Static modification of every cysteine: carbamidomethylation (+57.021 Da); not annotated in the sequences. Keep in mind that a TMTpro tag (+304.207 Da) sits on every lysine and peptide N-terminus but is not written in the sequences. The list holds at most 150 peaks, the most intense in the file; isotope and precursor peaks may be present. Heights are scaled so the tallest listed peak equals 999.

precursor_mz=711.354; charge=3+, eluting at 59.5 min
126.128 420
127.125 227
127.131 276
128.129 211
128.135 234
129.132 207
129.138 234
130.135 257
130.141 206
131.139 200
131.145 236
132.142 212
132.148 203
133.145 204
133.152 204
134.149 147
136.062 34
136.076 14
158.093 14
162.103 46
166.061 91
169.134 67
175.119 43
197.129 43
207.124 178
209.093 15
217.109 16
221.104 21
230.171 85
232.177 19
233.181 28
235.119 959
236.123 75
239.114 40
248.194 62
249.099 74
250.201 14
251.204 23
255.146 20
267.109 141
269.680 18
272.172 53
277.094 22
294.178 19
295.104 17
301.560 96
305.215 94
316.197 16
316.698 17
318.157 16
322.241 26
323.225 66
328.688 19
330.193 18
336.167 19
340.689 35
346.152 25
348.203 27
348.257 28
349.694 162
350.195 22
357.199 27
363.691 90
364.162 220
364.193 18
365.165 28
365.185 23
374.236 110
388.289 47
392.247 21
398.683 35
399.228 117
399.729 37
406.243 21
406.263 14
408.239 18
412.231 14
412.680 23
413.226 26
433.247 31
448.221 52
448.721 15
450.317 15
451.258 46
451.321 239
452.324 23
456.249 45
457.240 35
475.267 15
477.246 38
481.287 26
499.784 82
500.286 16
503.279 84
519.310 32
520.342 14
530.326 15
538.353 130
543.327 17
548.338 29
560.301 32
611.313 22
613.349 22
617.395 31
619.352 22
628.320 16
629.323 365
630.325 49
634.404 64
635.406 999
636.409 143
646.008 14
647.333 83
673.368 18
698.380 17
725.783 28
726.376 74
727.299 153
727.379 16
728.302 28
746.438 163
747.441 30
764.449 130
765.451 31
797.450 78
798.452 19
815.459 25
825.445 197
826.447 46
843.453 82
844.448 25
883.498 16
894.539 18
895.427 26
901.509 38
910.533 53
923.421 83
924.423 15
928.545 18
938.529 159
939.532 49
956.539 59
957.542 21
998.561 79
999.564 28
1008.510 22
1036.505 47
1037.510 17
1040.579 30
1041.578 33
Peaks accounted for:
- y1, 451.32
- y2, 538.35
- y2++, 269.68
- y3, 635.41
- y4, 764.45
- y5, 901.51
- y5++, 451.26
- y6, 998.56
- y6++, 499.78
- y2-H2O, 520.34
- y3-H2O, 617.40
- y4-H2O, 746.44
- y5-H2O, 883.50
- b2-H3PO4, 503.28
- b3-H3PO4, 560.30
- b4-H3PO4, 727.30
- b6-H3PO4, 923.42
- b7-H3PO4, 1036.51
- internal PHE-H2O, 346.15
- internal LPH, 348.20
- internal PHE, 364.16
- internal LPHE, 477.25
- internal PVLPHE, 673.37
- tag ion, 305.22
- reporter, 126.13
- reporter, 127.13
- reporter, 127.13
- reporter, 128.13
- reporter, 128.14
- reporter, 129.13
- reporter, 129.14
- reporter, 130.14
- reporter, 130.14
- reporter, 131.14
- reporter, 131.15
- reporter, 132.14
- reporter, 132.15
- reporter, 133.15
- reporter, 133.15
- reporter, 134.15
- internal PHE M+1, 365.17
- y1 M+1, 452.32
- y6++ M+1, 500.29
- y3 M+1, 636.41
- b4-H3PO4 M+1, 728.30
- y4-H2O M+1, 747.44
- y4 M+1, 765.45
- b6-H3PO4 M+1, 924.42
- y6 M+1, 999.56
- b7-H3PO4 M+1, 1037.51
Sequence: S(ph)EGS(ph)PVLPHEPSK 99%
Mods: phosphorylation on S1 and phosphorylation on S4 | Chemical formula: C75[13C]14H146N18[15N]4O33P2 | Matched intensity: 55% | Bond coverage: 6 of 12 | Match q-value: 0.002 | Taxon: Mus musculus | Neutral mass: 2131.040 Da

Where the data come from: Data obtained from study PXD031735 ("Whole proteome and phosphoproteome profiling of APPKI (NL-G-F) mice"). Species sampled: Mus musculus. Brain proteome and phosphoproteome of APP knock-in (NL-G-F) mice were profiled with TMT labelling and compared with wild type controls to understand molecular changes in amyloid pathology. Recorded for this sample: material: brain. Digestion enzyme: trypsin. The mass spectrometer used was Q Exactive HF, with HCD as the fragmentation method.